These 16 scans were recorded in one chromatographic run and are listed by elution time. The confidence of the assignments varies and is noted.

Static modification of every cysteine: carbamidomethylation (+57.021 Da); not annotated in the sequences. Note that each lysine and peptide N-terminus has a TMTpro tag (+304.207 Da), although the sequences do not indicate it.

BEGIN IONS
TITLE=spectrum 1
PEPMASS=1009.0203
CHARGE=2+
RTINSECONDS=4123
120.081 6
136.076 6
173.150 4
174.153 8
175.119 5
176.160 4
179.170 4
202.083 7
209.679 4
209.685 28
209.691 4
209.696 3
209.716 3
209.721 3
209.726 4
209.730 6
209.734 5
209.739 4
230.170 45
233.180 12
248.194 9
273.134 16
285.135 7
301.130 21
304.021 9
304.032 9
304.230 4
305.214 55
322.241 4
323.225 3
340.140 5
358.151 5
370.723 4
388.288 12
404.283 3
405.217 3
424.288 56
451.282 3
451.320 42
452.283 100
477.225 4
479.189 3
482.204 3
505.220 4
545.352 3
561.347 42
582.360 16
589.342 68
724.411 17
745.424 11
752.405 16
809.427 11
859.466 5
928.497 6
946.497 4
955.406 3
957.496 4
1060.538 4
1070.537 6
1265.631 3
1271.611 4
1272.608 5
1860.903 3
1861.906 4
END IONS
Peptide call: FHYGFNSNYMK selected as M+1 (confidence 0.99)
Marked peaks: 451.320 is y1; 582.360 is y2; 745.424 is y3; 859.466 is y4; 946.497 is y5; 1060.538 is y6; 452.283 is b1; 589.342 is b2; 752.405 is b3; 809.427 is b4; 1070.537 is b6; 1271.611 is b8; 424.288 is a1; 561.347 is a2; 724.411 is a3; 202.083 is NS internal; 273.134 is HY-CO internal; 301.130 is HY internal; 358.151 is HYG internal; 479.189 is NSNY internal; 482.204 is YGFN internal; 505.220 is HYGF internal; 120.081 is imm. F; 136.076 is imm. Y; 305.214 is tag ion; 1272.608 is b8 13C

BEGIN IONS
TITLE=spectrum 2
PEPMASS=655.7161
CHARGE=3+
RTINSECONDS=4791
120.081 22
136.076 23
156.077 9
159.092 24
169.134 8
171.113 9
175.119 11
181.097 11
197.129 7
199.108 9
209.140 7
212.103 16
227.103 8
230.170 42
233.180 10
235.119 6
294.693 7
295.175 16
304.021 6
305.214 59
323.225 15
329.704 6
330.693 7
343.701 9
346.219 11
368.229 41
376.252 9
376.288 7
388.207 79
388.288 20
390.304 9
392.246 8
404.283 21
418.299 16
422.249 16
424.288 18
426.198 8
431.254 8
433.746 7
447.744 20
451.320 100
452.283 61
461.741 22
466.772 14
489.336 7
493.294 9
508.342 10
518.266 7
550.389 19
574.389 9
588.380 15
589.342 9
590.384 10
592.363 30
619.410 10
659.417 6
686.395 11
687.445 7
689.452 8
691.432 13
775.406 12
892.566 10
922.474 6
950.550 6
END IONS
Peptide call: FHADFLLEHVK selected as M+1 (confidence 0.99)
Marked peaks: 451.320 is y1; 550.389 is y2; 687.445 is y3; 452.283 is b1; 589.342 is b2; 295.175 is b2^2; 330.693 is b3^2; 775.406 is b4; 388.207 is b4^2; 922.474 is b5; 461.741 is b5^2; 424.288 is a1; 120.081 is imm. F; 305.214 is tag ion

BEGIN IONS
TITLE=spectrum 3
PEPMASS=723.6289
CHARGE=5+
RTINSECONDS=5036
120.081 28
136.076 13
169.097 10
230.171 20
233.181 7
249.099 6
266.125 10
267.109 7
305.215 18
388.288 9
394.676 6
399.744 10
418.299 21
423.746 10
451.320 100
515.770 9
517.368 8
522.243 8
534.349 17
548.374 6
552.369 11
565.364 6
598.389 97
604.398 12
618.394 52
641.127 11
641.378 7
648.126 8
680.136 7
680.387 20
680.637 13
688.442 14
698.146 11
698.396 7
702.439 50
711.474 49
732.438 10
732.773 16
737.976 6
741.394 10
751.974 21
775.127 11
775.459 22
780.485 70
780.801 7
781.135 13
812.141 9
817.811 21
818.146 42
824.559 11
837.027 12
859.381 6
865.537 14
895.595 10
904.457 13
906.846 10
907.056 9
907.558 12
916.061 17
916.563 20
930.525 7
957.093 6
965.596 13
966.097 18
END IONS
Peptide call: LVSRPPLPAPAVGIGTVHQQQHEAILFK selected as M+2 (confidence 0.98)
Marked peaks: 451.320 is y1; 598.389 is y2; 711.474 is y3; 824.559 is y4; 895.595 is y5; 418.299 is b1; 517.368 is b2; 604.398 is b3; 534.349 is b7^2; 618.394 is b9^2; 702.439 is b11^2; 751.974 is b12^2; 780.485 is b13^2; 837.027 is b14^2; 865.537 is b15^2; 916.061 is b16^2; 965.596 is b17^2; 732.438 is b19^3; 775.127 is b20^3; 817.811 is b21^3; 907.056 is b16-H2O^2; 169.097 is PA internal; 249.099 is HE-H2O internal; 266.125 is HQ internal; 267.109 is HE internal; 522.243 is HQQQ internal; 120.081 is imm. F; 305.215 is tag ion; 732.773 is b19^3 13C; 775.459 is b20^3 13C; 818.146 is b21^3 13C; 907.558 is b16-H2O^2 13C; 916.563 is b16^2 13C; 966.097 is b17^2 13C

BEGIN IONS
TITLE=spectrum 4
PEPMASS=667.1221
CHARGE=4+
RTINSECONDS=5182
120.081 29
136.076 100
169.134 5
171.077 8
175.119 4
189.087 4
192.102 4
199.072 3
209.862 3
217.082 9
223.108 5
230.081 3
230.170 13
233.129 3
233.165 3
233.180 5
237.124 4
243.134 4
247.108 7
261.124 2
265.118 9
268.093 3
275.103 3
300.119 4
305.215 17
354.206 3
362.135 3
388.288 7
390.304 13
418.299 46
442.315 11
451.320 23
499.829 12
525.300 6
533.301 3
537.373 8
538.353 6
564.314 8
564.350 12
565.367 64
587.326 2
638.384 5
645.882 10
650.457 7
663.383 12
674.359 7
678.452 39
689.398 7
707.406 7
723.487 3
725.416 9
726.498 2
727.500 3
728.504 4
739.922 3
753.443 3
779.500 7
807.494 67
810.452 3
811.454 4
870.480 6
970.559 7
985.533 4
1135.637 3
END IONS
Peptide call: LFLEYTDTSYEDKK selected as M+1 (confidence 0.99)
Marked peaks: 451.320 is y1; 442.315 is y2^2; 499.829 is y3^2; 564.350 is y4^2; 645.882 is y5^2; 689.398 is y6^2; 739.922 is y7^2; 418.299 is b1; 565.367 is b2; 678.452 is b3; 807.494 is b4; 970.559 is b5; 390.304 is a1; 537.373 is a2; 650.457 is a3; 779.500 is a4; 171.077 is TS-H2O internal; 189.087 is TS internal; 199.072 is TD-H2O internal; 217.082 is TD internal; 237.124 is YT-CO internal; 243.134 is LE internal; 247.108 is YT-H2O internal; 265.118 is YT internal; 120.081 is imm. F; 136.076 is imm. Y; 305.215 is tag ion

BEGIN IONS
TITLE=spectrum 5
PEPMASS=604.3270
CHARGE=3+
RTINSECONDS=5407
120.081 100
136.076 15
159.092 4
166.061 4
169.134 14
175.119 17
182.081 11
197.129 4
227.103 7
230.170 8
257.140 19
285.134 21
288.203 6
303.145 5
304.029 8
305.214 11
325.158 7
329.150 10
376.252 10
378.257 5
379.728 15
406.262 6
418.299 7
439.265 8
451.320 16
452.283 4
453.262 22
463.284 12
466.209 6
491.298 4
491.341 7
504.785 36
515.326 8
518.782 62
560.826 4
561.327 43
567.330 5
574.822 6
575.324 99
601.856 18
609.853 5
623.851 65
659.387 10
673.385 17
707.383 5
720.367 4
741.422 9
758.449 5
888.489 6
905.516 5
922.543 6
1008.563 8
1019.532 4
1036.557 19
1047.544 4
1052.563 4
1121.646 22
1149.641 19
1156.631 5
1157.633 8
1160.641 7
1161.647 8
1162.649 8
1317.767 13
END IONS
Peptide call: ARPEFMLPVHFY (confidence 0.99)
Marked peaks: 182.081 is y1; 329.150 is y2; 466.209 is y3; 376.252 is b1; 758.449 is b4; 379.728 is b4^2; 905.516 is b5; 453.262 is b5^2; 1036.557 is b6; 518.782 is b6^2; 1149.641 is b7; 575.324 is b7^2; 623.851 is b8^2; 673.385 is b9^2; 515.326 is b2-NH3; 741.422 is b4-NH3; 888.489 is b5-NH3; 1019.532 is b6-NH3; 1008.563 is a6; 1121.646 is a7; 169.134 is PV-CO internal; 197.129 is PV internal; 227.103 is PE internal; 257.140 is HF-CO internal; 285.134 is HF internal; 120.081 is imm. F; 136.076 is imm. Y; 305.214 is tag ion

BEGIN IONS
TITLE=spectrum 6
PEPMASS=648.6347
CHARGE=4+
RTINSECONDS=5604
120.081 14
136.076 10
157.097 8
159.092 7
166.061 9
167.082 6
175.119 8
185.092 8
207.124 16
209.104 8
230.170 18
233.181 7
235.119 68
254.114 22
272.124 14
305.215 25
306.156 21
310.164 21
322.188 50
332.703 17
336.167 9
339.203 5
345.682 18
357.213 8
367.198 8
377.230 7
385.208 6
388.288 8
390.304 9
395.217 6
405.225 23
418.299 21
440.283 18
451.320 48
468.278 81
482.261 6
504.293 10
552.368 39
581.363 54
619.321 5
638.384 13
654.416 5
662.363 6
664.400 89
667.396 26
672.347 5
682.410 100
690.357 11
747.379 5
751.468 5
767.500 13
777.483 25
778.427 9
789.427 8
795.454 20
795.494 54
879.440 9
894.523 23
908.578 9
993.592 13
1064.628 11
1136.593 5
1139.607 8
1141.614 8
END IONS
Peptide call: YITLLPSSLPHAVVQDTK selected as M+1 (confidence 0.99)
Marked peaks: 451.320 is y1; 552.368 is y2; 667.396 is y3; 795.454 is y4; 894.523 is y5; 993.592 is y6; 1064.628 is y7; 468.278 is b1; 581.363 is b2; 682.410 is b3; 795.494 is b4; 908.578 is b5; 778.427 is y4-NH3; 664.400 is b3-H2O; 777.483 is b4-H2O; 440.283 is a1; 654.416 is a3; 767.500 is a4; 157.097 is PS-CO internal; 167.082 is PS-H2O internal; 185.092 is PS internal; 207.124 is PH-CO internal; 209.104 is HA internal; 235.119 is PH internal; 254.114 is PSS-H2O internal; 272.124 is PSS internal; 306.156 is PHA internal; 385.208 is LPSS internal; 405.225 is PHAV internal; 482.261 is PSSLP internal; 504.293 is PHAVV internal; 619.321 is PSSLPH internal; 136.076 is imm. Y; 305.215 is tag ion

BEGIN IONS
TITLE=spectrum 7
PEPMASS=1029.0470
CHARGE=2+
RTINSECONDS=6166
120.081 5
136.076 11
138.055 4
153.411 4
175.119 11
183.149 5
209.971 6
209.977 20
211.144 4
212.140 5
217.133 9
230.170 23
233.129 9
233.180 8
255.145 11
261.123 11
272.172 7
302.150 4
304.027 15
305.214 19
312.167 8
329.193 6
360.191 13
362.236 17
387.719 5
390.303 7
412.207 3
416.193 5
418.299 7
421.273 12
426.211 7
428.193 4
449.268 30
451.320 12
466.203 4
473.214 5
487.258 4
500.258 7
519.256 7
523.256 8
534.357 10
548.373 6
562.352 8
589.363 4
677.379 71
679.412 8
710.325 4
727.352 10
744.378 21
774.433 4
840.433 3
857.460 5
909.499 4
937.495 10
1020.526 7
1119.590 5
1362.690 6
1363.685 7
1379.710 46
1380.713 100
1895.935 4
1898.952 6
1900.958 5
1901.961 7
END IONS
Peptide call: GSIDPYVYLPFGNGPR selected as M+1 (confidence 0.99)
Marked peaks: 175.119 is y1; 272.172 is y2; 329.193 is y3; 500.258 is y5; 744.378 is y7; 857.460 is y8; 1020.526 is y9; 1119.590 is y10; 1379.710 is y12; 362.236 is b1; 449.268 is b2; 562.352 is b3; 677.379 is b4; 774.433 is b5; 937.495 is b6; 255.145 is y2-NH3; 312.167 is y3-NH3; 426.211 is y4-NH3; 727.352 is y7-NH3; 840.433 is y8-NH3; 1362.690 is y12-NH3; 421.273 is a2; 534.357 is a3; 909.499 is a6; 183.149 is LP-CO internal; 211.144 is LP internal; 233.129 is PY-CO internal; 261.123 is PY internal; 302.150 is PFG internal; 360.191 is PYV internal; 416.193 is PFGN internal; 473.214 is PFGNG internal; 523.256 is PYVY internal; 120.081 is imm. F; 136.076 is imm. Y; 305.214 is tag ion; 1363.685 is y12-NH3 13C; 1380.713 is y12 13C

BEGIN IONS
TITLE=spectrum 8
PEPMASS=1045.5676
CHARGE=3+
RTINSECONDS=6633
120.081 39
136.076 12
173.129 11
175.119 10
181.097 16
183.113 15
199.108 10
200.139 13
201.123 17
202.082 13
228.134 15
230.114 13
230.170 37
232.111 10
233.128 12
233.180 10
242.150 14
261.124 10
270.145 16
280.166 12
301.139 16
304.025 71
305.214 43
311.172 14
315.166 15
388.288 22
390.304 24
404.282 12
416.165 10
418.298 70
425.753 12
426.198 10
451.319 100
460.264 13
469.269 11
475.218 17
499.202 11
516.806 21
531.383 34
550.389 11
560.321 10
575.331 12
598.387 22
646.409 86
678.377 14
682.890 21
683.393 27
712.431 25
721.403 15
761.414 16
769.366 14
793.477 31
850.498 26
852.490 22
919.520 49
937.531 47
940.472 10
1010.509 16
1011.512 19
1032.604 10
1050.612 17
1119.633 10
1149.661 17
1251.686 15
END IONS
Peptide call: LLDFGSLSNLQVTQPTVGM(+15.99)NFKT (confidence 0.85)
Marked peaks: 418.298 is b1; 531.383 is b2; 646.409 is b3; 793.477 is b4; 850.498 is b5; 937.531 is b6; 1050.612 is b7; 1251.686 is b9; 919.520 is b6-H2O; 1032.604 is b7-H2O; 1119.633 is b8-H2O; 390.304 is a1; 315.166 is LSN internal; 120.081 is imm. F; 305.214 is tag ion

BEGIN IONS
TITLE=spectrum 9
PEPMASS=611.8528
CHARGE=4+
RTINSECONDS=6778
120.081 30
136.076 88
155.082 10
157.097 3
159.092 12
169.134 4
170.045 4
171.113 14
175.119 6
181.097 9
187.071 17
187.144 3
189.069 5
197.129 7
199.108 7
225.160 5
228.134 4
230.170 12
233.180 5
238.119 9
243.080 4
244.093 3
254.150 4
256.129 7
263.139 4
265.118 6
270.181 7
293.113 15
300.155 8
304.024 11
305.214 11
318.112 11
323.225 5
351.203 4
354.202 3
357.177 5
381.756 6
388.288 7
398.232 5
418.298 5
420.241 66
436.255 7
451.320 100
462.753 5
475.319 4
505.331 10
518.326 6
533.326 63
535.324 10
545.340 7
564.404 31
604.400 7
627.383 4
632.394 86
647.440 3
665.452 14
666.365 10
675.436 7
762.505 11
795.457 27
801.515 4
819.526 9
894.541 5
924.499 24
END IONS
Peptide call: DIVYEMGELGVLGPTIK selected as M+2 (confidence 0.99)
Marked peaks: 451.320 is y1; 564.404 is y2; 665.452 is y3; 762.505 is y4; 381.756 is y4^2; 819.526 is y5; 420.241 is b1; 533.326 is b2; 632.394 is b3; 795.457 is b4; 924.499 is b5; 647.440 is y3-H2O; 801.515 is y5-H2O; 505.331 is a2; 604.400 is a3; 155.082 is GP internal; 157.097 is GV internal; 171.113 is LG internal; 181.097 is PT-H2O internal; 187.071 is GE internal; 189.069 is MG internal; 199.108 is PT internal; 238.119 is GPT-H2O internal; 256.129 is GPT internal; 263.139 is VY internal; 265.118 is YE-CO internal; 270.181 is LGV internal; 293.113 is YE internal; 300.155 is GEL internal; 318.112 is EMG internal; 357.177 is GELG internal; 136.076 is imm. Y; 305.214 is tag ion

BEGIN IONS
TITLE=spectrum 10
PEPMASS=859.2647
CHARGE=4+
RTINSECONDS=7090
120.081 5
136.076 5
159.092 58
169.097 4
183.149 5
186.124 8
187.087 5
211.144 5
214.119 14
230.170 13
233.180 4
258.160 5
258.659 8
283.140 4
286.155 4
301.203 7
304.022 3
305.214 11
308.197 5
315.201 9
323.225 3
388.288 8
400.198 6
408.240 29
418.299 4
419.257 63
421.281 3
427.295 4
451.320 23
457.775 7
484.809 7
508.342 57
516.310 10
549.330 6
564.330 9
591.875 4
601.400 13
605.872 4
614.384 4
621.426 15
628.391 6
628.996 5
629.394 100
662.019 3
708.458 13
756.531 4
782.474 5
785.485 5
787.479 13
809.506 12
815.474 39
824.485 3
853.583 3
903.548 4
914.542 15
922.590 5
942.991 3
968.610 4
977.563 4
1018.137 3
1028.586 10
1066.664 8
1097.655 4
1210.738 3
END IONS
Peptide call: NPLWVNVSSPPLLKDELLTSLGK selected as M+1 (confidence 0.99)
Marked peaks: 451.320 is y1; 508.342 is y2; 621.426 is y3; 708.458 is y4; 809.506 is y5; 922.590 is y6; 1018.137 is y13^2; 1066.664 is y14^2; 419.257 is b1; 516.310 is b2; 629.394 is b3; 815.474 is b4; 914.542 is b5; 1028.586 is b6; 601.400 is a3; 787.479 is a4; 183.149 is PL-CO internal; 186.124 is VN-CO internal; 211.144 is PL internal; 214.119 is VN internal; 258.160 is WV-CO internal; 286.155 is WV internal; 308.197 is PPL internal; 400.198 is WVN internal; 421.281 is PPLL internal; 756.531 is PLLK internal; 853.583 is PPLLK internal; 968.610 is PPLLKD internal; 159.092 is imm. W; 305.214 is tag ion

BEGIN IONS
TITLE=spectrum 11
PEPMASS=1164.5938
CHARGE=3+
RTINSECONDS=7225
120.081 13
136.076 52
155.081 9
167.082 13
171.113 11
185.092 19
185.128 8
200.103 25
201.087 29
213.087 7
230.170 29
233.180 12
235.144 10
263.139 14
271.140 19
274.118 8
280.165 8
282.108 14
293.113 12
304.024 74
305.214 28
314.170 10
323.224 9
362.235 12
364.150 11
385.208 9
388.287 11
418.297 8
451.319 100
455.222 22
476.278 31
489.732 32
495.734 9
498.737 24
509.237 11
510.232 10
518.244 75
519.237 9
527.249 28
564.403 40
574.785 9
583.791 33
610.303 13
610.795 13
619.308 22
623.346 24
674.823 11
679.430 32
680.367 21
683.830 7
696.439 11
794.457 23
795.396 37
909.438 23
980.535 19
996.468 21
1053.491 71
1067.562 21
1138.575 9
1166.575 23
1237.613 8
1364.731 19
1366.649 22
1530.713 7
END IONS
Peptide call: GNFGDNSGLAEYVAQAIDPSLSWDDIK selected as M+1 (confidence 0.99)
Marked peaks: 451.319 is y1; 564.403 is y2; 679.430 is y3; 794.457 is y4; 980.535 is y5; 1067.562 is y6; 1364.731 is y9; 362.235 is b1; 476.278 is b2; 623.346 is b3; 680.367 is b4; 795.396 is b5; 909.438 is b6; 996.468 is b7; 1053.491 is b8; 1166.575 is b9; 1237.613 is b10; 1366.649 is b11; 1138.575 is a9; 167.082 is PS-H2O internal; 171.113 is GL internal; 185.092 is PS internal; 185.128 is LA internal; 200.103 is AQ internal; 201.087 is AE internal; 213.087 is DP internal; 235.144 is YV-CO internal; 263.139 is YV internal; 271.140 is AQA internal; 274.118 is SW internal; 293.113 is EY internal; 314.170 is LAE internal; 364.150 is AEY internal; 385.208 is PSLS internal; 120.081 is imm. F; 136.076 is imm. Y; 305.214 is tag ion

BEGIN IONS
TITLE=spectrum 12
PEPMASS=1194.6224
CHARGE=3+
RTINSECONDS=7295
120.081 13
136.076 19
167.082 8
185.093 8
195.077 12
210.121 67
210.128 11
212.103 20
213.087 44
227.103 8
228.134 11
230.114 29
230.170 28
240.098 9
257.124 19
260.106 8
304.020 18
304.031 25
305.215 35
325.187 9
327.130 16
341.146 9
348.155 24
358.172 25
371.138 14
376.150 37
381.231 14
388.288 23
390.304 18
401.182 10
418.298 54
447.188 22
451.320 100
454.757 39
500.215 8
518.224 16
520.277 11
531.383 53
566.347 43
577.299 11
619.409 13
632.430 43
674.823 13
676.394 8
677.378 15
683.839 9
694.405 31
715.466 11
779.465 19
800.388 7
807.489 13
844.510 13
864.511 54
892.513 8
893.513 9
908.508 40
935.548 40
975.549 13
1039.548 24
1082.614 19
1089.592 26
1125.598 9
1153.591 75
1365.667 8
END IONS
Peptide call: LLTM(+15.99)EMNPDYAAITQQMLNFAGLQDK selected as M+1 (confidence 0.95)
Marked peaks: 451.320 is y1; 566.347 is y2; 694.405 is y3; 807.489 is y4; 864.511 is y5; 935.548 is y6; 1082.614 is y7; 418.298 is b1; 531.383 is b2; 632.430 is b3; 779.465 is b4; 908.508 is b5; 1039.548 is b6; 1153.591 is b7; 1365.667 is b9; 676.394 is y3-H2O; 677.378 is y3-NH3; 715.466 is b4-CH4SO; 844.510 is b5-CH4SO; 975.549 is b6-CH4SO; 1089.592 is b7-CH4SO; 390.304 is a1; 1125.598 is a7; 185.093 is PD-CO internal; 212.103 is NP internal; 213.087 is PD internal; 228.134 is LN internal; 230.114 is TQ internal; 257.124 is QQ internal; 260.106 is QM internal; 327.130 is NPD internal; 358.172 is TQQ internal; 376.150 is PDY internal; 447.188 is PDYA internal; 518.224 is PDYAA internal; 120.081 is imm. F; 136.076 is imm. Y; 305.215 is tag ion

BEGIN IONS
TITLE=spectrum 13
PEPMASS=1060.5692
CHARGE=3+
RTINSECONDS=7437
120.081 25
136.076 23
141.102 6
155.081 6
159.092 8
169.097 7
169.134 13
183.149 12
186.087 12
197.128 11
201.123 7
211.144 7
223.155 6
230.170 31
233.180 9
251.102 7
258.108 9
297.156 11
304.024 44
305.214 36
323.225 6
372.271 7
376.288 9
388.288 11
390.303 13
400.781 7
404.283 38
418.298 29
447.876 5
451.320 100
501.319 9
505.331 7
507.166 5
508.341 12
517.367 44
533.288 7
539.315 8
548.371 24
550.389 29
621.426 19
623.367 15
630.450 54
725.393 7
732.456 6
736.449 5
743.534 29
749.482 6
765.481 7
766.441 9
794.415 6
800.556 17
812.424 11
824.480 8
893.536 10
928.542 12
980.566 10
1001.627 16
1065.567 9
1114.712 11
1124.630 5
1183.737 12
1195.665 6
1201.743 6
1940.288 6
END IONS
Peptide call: FSWSPVGVLM(+15.99)NIMQPASYLLN(+0.98)GK selected as M+2 (confidence 0.60)
Marked peaks: 451.320 is y1; 508.341 is y2; 623.367 is y3; 736.449 is y4; 539.315 is b2; 725.393 is b3; 812.424 is b4; 1065.567 is b7; 794.415 is b4-H2O; 297.156 is QPA internal; 120.081 is imm. F; 136.076 is imm. Y; 159.092 is imm. W; 305.214 is tag ion

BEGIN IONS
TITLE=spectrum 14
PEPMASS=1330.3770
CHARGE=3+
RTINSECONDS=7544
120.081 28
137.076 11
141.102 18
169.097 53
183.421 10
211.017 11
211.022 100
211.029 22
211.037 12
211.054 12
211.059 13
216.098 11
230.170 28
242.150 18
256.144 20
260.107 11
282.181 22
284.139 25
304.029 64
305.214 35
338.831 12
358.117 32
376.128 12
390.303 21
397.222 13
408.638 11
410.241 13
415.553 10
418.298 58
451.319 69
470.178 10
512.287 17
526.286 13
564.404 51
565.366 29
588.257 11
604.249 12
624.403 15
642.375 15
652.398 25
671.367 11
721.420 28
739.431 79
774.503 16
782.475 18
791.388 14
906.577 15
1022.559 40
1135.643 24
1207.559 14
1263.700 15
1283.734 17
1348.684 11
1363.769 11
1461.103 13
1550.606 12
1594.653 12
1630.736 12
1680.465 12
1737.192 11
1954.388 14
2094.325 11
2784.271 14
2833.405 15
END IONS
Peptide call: LFSSPWLQVCNTFPAIIDYFPGSHNQVLK selected as M+2 (confidence 0.85)
Marked peaks: 451.319 is y1; 564.404 is y2; 1283.734 is y9; 642.375 is y9^2; 418.298 is b1; 565.366 is b2; 652.398 is b3; 739.431 is b4; 1022.559 is b6; 1135.643 is b7; 1263.700 is b8; 774.503 is y4-NH3; 721.420 is b4-H2O; 390.303 is a1; 624.403 is a3; 282.181 is PAI internal; 358.117 is CNT-H2O internal; 376.128 is CNT internal; 397.222 is PWL internal; 120.081 is imm. F; 305.214 is tag ion

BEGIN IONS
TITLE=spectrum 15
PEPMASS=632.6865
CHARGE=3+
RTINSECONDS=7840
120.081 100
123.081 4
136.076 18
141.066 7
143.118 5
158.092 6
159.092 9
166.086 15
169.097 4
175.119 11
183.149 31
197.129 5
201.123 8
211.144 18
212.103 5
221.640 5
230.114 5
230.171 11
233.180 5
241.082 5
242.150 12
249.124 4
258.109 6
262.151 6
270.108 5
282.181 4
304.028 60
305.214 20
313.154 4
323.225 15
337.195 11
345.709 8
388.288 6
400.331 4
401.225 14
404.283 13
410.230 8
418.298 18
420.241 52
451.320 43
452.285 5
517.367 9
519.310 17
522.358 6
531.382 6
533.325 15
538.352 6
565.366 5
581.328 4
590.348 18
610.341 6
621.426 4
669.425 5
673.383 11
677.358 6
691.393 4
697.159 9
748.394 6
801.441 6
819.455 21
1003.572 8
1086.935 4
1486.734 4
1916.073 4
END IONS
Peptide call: DLGTQLAPIIQEFF (confidence 0.99)
Marked peaks: 166.086 is y1; 313.154 is y2; 420.241 is b1; 533.325 is b2; 590.348 is b3; 691.393 is b4; 819.455 is b5; 1003.572 is b7; 673.383 is b4-H2O; 801.441 is b5-H2O; 282.181 is LAP internal; 452.285 is PIIQ internal; 581.328 is PIIQE internal; 120.081 is imm. F; 305.214 is tag ion

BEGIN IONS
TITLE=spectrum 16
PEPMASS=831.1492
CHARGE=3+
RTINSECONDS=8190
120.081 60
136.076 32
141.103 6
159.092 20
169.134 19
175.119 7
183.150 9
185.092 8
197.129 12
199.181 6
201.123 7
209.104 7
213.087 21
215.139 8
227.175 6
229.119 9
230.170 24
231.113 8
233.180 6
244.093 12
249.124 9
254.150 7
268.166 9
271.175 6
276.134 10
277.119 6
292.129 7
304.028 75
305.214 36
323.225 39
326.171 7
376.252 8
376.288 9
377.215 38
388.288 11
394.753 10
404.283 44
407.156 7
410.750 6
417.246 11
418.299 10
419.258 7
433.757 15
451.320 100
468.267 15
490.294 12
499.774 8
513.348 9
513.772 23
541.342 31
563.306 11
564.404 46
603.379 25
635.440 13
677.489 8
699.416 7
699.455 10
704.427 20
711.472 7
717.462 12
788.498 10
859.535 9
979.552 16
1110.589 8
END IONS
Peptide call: NAITFQMYQDIILALK selected as M+1 (confidence 0.99)
Marked peaks: 451.320 is y1; 564.404 is y2; 635.440 is y3; 419.258 is b1; 490.294 is b2; 603.379 is b3; 704.427 is b4; 979.552 is b6; 1110.589 is b7; 407.156 is YQD internal; 120.081 is imm. F; 136.076 is imm. Y; 305.214 is tag ion

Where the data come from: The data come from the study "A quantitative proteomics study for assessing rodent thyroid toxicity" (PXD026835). Origin (species): Rattus norvegicus. Sample details: strain: Wistar (RjHan:WI), male; material: liver; fraction: 1. The peptides result from digestion with trypsin. Instrument: Q Exactive HF, HCD.